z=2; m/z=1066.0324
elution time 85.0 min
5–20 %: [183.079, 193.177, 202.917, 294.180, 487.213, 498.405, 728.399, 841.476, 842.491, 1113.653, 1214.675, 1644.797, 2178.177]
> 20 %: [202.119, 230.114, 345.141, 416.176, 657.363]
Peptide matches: {"[+57.0215]-TADAAGDGTTTATVLAYSIFK": "tentative"}
Peak identities: 345.141 [b3], 416.176 [b4], 230.114 [b2], 202.119 [a2], 657.363 [y5], 841.476 [y7], 294.180 [y2], 728.399 [y6], 487.213 [b5]

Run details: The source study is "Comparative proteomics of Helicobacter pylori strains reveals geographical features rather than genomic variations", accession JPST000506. Recorded for this sample: organism: Helicobacter pylori. Proteins were cut into peptides with trypsin.